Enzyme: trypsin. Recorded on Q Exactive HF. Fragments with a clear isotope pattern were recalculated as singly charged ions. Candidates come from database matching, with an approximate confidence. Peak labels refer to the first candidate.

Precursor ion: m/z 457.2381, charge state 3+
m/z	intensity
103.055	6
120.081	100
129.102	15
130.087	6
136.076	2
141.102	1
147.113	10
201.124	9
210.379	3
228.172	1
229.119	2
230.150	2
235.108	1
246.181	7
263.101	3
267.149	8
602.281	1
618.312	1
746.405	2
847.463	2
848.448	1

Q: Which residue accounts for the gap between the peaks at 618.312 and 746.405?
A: Observed 128.093, residue mass 128.095, matched to lysine (K).

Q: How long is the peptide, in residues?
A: Number of residues: 11.

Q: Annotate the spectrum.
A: 147.113 = y(1), 246.181 = y(2), 618.312 = y(5), 746.405 = y(6), 129.102 = y(1)-18, 130.087 = y(1)-17, 228.172 = y(2)-18, 267.149 = a(2), 201.124 = internal DI-28, 229.119 = internal DI, 230.150 = internal TK, 235.108 = internal FD-28, 263.101 = internal FD, 120.081 = F immonium

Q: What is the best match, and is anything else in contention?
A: FFDITKEQDVK
Confidence: high

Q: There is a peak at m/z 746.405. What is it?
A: The peak at m/z 746.405 comes from y(6), that is, the last 6 residues (KEQDVK), charge 1+.

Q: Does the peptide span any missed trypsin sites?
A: 1, after K6.

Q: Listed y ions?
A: y1, y2, y5 and y6.

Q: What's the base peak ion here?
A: The signal at m/z 120.081 corresponds to F immonium, namely the immonium ion of phenylalanine.